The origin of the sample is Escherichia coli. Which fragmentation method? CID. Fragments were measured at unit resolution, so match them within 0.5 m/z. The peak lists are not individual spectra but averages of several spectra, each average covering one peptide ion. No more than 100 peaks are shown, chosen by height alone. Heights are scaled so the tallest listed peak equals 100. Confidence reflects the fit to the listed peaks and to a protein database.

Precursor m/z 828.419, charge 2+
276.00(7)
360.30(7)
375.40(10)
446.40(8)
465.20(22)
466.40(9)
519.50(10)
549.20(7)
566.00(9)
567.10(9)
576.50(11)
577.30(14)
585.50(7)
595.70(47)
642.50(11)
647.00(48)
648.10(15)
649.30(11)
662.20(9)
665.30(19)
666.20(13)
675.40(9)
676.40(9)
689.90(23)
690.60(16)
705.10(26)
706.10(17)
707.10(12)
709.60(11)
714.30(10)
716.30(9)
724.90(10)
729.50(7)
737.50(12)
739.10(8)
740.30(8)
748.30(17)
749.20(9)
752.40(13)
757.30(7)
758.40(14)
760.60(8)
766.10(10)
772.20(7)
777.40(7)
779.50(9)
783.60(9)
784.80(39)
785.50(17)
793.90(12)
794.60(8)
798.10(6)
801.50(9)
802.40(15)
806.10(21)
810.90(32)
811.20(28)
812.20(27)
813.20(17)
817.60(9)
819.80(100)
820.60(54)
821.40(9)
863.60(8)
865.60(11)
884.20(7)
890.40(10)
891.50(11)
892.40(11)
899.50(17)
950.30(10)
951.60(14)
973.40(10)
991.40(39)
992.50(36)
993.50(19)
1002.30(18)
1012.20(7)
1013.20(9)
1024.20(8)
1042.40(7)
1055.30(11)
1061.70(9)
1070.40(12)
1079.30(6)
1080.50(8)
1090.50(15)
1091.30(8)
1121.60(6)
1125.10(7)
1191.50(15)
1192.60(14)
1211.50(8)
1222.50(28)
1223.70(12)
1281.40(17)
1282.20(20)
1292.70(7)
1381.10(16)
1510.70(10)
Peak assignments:
ion	m/z
y2	276.00
y3	375.40
y4	446.40
b5	465.20
b5 13C	466.40
b6-NH3	549.20
b6	566.00
y5	577.30
b7	665.30
b8-H2O	748.30
b8-H2O 13C	749.20
y7-NH3	802.40
y8	890.40
b10	950.30
y9-H2O	973.40
y9	991.40
b11	1079.30
y10	1090.50
y10 13C	1091.30
y11	1191.50
b13	1281.40
Ranked matches:
- Q[-17.0265]PANATVTAIEMAVEK | 99%
Mods: cyclisation to pyroglutamate on Q1
Formula: C71H118N18O25S
Explained intensity: 19%
Backbone bonds with an ion: 9 of 15
From protein: Carbamoyl phosphate synthase large chain (carB, P00968)
Position in protein: 689-704